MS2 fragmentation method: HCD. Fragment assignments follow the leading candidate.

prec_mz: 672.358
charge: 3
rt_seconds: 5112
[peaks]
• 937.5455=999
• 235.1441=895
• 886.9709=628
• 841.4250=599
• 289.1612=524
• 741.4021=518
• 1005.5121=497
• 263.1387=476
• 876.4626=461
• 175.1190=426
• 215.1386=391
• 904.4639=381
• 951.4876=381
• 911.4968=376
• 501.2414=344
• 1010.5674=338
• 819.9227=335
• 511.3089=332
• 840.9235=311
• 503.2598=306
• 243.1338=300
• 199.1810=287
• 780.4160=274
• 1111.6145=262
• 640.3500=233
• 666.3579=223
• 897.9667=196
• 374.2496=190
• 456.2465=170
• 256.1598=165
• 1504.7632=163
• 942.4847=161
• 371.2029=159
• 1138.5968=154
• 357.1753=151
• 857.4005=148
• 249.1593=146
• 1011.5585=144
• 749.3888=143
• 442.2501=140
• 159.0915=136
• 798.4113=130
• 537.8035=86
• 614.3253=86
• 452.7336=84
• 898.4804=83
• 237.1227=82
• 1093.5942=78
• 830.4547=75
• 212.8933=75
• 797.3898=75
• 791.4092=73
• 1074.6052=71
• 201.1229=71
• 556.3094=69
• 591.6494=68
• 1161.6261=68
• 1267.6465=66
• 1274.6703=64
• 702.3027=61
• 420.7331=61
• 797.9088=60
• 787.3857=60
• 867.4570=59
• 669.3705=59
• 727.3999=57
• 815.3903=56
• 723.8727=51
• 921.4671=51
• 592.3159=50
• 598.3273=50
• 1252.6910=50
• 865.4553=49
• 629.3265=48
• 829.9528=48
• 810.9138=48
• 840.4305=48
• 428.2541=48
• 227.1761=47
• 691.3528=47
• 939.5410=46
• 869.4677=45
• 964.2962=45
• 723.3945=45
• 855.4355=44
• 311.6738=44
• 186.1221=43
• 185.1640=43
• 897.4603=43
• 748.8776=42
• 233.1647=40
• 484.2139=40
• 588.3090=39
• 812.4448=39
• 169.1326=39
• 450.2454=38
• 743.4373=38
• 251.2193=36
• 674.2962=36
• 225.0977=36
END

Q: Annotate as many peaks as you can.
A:
mz,ion
886.9709,y15++
741.4021,y6
1005.5121,y8
175.1190,y1
215.1386,a2
904.4639,y7
951.4876,y16++
911.4968,b8
1010.5674,b9
511.3089,y4
503.2598,y8++
243.1338,b2
780.4160,y13++
1111.6145,b10
640.3500,y5
666.3579,prec-H2O+++
374.2496,y3
456.2465,b4
256.1598,y4++
1504.7632,b13
942.4847,y16-H2O++
371.2029,y6++
357.1753,b3
452.7336,y7++
1093.5942,b10-H2O
830.4547,y14++ M+1
201.1229,internal-VT
556.3094,b10++
591.6494,y15+++
1274.6703,b11
420.7331,b7++
723.8727,y12++
629.3265,b11-NH3++
829.9528,y14++
723.3945,y6-H2O
311.6738,y5-H2O++
588.3090,y10++

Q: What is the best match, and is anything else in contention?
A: LENVIRDAVTYTEHAKR
Confidence: 99%